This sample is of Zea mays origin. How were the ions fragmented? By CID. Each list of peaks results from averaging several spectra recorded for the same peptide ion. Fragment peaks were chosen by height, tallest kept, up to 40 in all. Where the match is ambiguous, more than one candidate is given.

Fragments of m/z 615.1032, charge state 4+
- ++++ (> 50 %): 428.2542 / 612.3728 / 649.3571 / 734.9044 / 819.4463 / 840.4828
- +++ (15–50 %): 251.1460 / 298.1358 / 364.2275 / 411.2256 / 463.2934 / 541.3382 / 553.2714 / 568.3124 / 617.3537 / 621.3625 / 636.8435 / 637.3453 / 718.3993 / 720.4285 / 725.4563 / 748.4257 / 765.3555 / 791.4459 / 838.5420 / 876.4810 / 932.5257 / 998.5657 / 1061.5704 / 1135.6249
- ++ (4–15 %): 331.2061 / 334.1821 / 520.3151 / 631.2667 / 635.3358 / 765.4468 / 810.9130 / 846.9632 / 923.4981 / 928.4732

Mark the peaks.
  251.1460 b2
  331.2061 y3
  334.1821 PVH internal
  364.2275 b3
  411.2256 y4-NH3
  428.2542 y4
  463.2934 b4
  520.3151 b5
  541.3382 y5
  568.3124 y10(2+)
  612.3728 y6
  621.3625 a6
  631.2667 PVHHC[Carbamidomethyl] internal
  636.8435 y11(2+)
  637.3453 y11(2+)+i
  649.3571 b6
  720.4285 a7
  725.4563 y7
  734.9044 y13(2+)
  748.4257 b7
  791.4459 y14(2+)
  838.5420 y8
  846.9632 y15-NH3(2+)
  876.4810 b8
  923.4981 b16(2+)
  998.5657 y9
  1135.6249 y10

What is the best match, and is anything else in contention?
LHIVGEVQLPVHHC[Carbamidomethyl]LLALPGVR
How sure: high, 99%

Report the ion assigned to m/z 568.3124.
mz=568.3124; ion=y10(2+); description=the last 10 residues (HCLLALPGVR), charge 2+

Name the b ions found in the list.
b2, b3, b4, b5, b6, b7, b8 and b16.